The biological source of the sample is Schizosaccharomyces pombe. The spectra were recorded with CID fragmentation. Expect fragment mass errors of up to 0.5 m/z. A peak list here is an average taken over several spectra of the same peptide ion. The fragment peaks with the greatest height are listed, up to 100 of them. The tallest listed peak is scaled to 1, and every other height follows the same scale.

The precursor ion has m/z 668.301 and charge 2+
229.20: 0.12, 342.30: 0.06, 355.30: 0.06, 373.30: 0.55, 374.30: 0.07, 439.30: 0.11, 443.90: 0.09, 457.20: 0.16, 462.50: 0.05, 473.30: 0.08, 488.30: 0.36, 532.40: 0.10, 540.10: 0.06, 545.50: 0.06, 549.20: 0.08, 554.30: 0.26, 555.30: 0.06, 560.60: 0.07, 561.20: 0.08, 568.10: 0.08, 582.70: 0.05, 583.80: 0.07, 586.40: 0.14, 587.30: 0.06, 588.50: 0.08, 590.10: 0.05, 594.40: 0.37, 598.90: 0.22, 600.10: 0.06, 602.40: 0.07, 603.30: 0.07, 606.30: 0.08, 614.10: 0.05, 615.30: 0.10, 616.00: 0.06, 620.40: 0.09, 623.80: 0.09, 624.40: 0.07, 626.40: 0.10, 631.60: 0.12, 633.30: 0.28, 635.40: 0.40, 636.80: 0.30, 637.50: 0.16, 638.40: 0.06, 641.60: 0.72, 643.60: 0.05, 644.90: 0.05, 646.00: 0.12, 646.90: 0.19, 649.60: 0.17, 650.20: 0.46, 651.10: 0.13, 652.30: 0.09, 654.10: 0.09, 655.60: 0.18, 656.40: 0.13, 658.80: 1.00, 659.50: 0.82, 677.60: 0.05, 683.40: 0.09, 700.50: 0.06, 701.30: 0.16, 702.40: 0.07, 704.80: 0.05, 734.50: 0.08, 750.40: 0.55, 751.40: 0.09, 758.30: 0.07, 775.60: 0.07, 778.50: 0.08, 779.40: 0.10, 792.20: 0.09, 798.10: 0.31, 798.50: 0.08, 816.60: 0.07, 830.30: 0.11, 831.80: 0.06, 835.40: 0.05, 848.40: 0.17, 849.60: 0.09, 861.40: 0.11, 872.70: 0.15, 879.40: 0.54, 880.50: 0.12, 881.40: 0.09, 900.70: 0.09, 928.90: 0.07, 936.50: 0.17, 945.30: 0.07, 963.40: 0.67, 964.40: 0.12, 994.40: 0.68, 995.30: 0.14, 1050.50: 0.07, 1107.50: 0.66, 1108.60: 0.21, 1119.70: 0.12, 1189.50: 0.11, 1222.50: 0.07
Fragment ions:
* 658.80 = precursor-H2O++
* 994.40 = y8
* 963.40 = b8
* 1107.50 = y9
* 750.40 = y6
* 373.30 = y3
* 879.40 = y7
* 635.40 = y5
* 488.30 = y4
* 554.30 = y9++
* 1108.60 = y9 13C
* 848.40 = b7
* 701.30 = b6
* 457.20 = b4
* 995.30 = y8 13C
* 586.40 = b5
* 880.50 = y7 13C
* 964.40 = b8 13C
* 229.20 = b2
* 861.40 = y7-H2O
* 439.30 = b4-H2O
* 1189.50 = b10
* 830.30 = b7-H2O
* 683.40 = b6-H2O
* 751.40 = y6 13C
* 849.60 = b7 13C
* 1222.50 = y10
* 374.30 = y3 13C
* 702.40 = b6 13C
* 342.30 = b3
* 587.30 = b5 13C
* 355.30 = y3-H2O
Proposed peptide: LDLDEDFDPEK (near certain, 99%)
Modifications: none
Elemental formula: C58H86N12O24
Backbone bonds with an ion: 9 of 10
Protein: Protein kri1 (kri1, Q09799)
Protein's organism: Schizosaccharomyces pombe